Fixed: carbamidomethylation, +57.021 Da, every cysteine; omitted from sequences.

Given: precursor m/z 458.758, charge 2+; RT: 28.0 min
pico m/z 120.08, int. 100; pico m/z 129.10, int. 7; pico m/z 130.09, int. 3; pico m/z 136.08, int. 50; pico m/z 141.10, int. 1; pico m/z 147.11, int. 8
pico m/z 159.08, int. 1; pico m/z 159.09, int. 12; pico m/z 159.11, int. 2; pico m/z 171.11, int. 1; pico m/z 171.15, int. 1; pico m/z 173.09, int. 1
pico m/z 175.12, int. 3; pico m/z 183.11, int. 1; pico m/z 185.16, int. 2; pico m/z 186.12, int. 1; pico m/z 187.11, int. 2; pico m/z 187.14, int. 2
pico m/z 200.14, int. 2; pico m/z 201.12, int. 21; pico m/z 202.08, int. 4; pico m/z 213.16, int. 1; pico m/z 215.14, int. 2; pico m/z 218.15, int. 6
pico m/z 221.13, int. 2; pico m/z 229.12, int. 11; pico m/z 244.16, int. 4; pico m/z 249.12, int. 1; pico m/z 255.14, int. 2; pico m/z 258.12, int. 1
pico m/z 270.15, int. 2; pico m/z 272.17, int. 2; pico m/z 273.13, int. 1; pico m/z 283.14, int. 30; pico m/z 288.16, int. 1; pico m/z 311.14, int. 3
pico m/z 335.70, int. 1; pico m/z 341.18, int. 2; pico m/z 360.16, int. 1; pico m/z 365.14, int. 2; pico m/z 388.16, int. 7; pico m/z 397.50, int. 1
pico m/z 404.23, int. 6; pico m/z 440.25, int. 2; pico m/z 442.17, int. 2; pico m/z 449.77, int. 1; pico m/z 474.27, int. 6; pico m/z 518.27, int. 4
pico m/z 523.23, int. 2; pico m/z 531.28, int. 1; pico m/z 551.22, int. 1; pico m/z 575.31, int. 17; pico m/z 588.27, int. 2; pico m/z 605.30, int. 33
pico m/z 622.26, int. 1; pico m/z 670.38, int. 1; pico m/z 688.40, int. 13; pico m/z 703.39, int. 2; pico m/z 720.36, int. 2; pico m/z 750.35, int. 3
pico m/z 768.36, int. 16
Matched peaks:
175.12	y1
272.17	y2
474.27	y4
575.31	y5
288.16	y5²⁺
688.40	y6
229.12	b2
255.14	y2-NH3
670.38	y6-H2O
335.70	y6-H2O²⁺
201.12	a2
ID: DLLTTTPR
Confidence: 95%
Share of listed intensity explained: 18%; Bonds covered: 5 of 7; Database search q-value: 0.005; Source protein: Probable adenylate kinase isoenzyme ZK673.2 (ZK673.2, Q09629); Taxon: Caenorhabditis elegans

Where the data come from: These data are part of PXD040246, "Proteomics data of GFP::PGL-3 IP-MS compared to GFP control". Taxonomy: Caenorhabditis elegans. Peptides were produced with trypsin as the protease. Tandem mass spectra were obtained on Orbitrap Exploris 480 by means of HCD fragmentation.